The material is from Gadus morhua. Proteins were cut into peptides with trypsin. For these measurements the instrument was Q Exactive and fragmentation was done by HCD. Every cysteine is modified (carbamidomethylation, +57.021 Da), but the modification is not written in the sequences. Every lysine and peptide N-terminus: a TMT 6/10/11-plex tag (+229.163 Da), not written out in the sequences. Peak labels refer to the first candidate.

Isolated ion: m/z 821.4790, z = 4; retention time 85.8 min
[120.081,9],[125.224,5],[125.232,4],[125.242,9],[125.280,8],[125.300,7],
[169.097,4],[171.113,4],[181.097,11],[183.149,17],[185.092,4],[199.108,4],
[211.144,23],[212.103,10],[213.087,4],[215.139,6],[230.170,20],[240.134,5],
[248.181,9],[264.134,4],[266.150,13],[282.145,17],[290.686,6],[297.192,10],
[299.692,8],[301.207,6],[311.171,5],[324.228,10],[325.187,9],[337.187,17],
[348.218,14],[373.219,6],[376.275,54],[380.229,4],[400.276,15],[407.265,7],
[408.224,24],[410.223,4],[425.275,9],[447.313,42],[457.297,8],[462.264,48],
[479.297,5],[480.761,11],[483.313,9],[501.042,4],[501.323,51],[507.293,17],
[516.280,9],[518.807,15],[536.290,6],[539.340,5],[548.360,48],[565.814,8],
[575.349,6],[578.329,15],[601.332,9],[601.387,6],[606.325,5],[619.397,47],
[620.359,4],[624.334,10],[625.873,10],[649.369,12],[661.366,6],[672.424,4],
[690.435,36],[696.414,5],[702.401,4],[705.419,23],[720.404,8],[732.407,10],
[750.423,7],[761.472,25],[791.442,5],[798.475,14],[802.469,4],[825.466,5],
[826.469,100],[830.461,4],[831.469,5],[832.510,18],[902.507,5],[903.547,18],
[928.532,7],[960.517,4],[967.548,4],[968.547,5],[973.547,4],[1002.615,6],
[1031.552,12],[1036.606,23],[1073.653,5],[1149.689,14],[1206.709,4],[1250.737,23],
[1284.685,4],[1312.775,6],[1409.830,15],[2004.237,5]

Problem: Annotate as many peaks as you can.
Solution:
y1 +K	376.275
y2 +A	447.313
y3 +T	548.360
y4 +A	619.397
y5 +A	690.435
y6 +A	761.472
y7 +A	832.510
y8 +A	903.547
y9 +V	1002.615
y10 +A	1073.653
y13 +PAA	1312.775
y14 +P	1409.830
y14^2	705.419
b1 +A	301.207
b2 +V	400.276
b3 +T	501.323
b6 +PPM	826.469
b8 +PL	1036.606
b9 +L	1149.689
b10 +T	1250.737
y4-18	601.387
y5-18	672.424
y14-18^2	696.414
b3-18	483.313
a6	798.475
int PA	169.097
int GL	171.113
int TP-18	181.097
int PL-28	183.149
int TP	199.108
int PL	211.144
int PGG	212.103
int LT	215.139
int PAA	240.134
int PPA	266.150
int PAAA	311.171
int PLL	324.228
int PGGL	325.187
int PPAA	337.187
int PPAAA	408.224
int PLLT	425.275
int PPAAAV	507.293
int PPMPL	536.290
tag ion	230.170

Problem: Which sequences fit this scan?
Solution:
1. AVTPPMPLLTPTTPGGLPPAAAVAAAAATAK (very strong, 99%)

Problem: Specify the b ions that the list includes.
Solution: b1, b2, b3, b6, b8, b9 and b10.

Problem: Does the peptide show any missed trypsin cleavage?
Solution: Count: 0.

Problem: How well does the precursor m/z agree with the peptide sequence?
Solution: The deviation from the calculated m/z of 821.4780 is +1.3 ppm.